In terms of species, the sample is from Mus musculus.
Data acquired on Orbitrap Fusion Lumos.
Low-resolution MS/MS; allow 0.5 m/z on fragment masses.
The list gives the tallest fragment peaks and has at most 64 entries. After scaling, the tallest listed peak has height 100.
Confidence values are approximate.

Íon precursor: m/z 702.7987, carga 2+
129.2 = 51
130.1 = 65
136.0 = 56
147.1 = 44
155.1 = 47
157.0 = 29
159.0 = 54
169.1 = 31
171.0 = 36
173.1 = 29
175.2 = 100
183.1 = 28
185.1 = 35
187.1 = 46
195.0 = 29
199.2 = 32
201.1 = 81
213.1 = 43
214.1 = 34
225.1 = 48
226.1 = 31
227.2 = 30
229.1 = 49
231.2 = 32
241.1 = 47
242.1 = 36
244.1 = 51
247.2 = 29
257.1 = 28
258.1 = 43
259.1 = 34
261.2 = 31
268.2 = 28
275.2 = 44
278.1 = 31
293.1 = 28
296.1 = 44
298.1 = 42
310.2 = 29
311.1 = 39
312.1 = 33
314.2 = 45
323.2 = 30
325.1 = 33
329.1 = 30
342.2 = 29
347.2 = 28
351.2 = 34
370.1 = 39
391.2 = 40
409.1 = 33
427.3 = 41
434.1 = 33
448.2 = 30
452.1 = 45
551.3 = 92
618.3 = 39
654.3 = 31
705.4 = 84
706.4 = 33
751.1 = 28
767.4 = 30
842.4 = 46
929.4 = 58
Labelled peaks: {"y2": 244.1, "b2-17": 241.1, "b7": 842.4, "y1": 147.1, "b2": 258.1, "b5": 618.3, "b3-18": 311.1, "y4": 448.2, "b3 or y3-18": 329.1, "y3": 347.2}
Sequence: K[Acetyl]SAEC[Carbamidomethyl]SHDTCPK
ID confidence: 60%
Alternatives: [Acetyl]-KSAEC[Carbamidomethyl]SHDTCPK, probability 40%
Too few site-determining ions to place the modification firmly.
Measured neutral mass: 1403.583 Da